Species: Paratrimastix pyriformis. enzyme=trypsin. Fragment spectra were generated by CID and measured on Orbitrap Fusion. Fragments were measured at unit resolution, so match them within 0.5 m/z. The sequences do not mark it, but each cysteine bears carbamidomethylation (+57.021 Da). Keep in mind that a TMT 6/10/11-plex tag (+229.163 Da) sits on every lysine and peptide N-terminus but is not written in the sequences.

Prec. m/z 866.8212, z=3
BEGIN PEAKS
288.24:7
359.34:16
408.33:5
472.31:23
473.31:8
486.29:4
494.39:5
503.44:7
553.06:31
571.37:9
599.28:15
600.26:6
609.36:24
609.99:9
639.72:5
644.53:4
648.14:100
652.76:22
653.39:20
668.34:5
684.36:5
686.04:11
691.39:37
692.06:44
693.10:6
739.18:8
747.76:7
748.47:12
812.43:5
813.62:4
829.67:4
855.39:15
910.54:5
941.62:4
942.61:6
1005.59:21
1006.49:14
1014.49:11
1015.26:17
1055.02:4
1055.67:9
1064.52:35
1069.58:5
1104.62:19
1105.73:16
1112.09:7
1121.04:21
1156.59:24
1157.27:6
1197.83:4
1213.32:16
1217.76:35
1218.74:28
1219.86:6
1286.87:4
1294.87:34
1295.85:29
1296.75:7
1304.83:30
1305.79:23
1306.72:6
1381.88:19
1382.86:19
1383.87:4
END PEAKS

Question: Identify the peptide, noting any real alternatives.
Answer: {"QQLSFGDVLSPQQEQLVLALR": "99%"}

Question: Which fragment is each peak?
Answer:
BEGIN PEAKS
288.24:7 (y(2))
359.34:16 (y(3))
408.33:5 (?)
472.31:23 (y(4))
473.31:8 (y(4) isotope)
486.29:4 (b(2))
494.39:5 (?)
503.44:7 (?)
553.06:31 (b(8)++)
571.37:9 (y(5) or a(3))
599.28:15 (y(10)++ or b(3))
600.26:6 (?)
609.36:24 (?)
609.99:9 (?)
639.72:5 (?)
644.53:4 (?)
648.14:100 (y(11)++)
652.76:22 (b(10)++)
653.39:20 (?)
668.34:5 (?)
684.36:5 (?)
686.04:11 (?)
691.39:37 (y(12)++)
692.06:44 (?)
693.10:6 (?)
739.18:8 (y(13)-H2O++)
747.76:7 (?)
748.47:12 (?)
812.43:5 (?)
813.62:4 (?)
829.67:4 (b(13)++)
855.39:15 (y(15)++)
910.54:5 (?)
941.62:4 (y(8))
942.61:6 (?)
1005.59:21 (b(7))
1006.49:14 (b(7) isotope)
1014.49:11 (b(16)++)
1015.26:17 (?)
1055.02:4 (?)
1055.67:9 (?)
1064.52:35 (b(17)++)
1069.58:5 (y(9))
1104.62:19 (b(8))
1105.73:16 (b(8) isotope)
1112.09:7 (?)
1121.04:21 (b(18)++ or y(20)++)
1156.59:24 (b(19)++)
1157.27:6 (?)
1197.83:4 (y(10))
1213.32:16 (?)
1217.76:35 (b(9))
1218.74:28 (b(9) isotope)
1219.86:6 (?)
1286.87:4 (b(10)-H2O)
1294.87:34 (y(11))
1295.85:29 (y(11) isotope)
1296.75:7 (?)
1304.83:30 (b(10))
1305.79:23 (b(10) isotope)
1306.72:6 (?)
1381.88:19 (y(12))
1382.86:19 (y(12) isotope)
1383.87:4 (?)
END PEAKS

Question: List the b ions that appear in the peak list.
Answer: b2, b7, b8, b9, b10, b13, b16, b17 and b19.

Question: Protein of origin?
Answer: E3 ubiquitin-protein ligase (PAPYR_3188, A0ABQ8UN07), residues 2635 to 2655.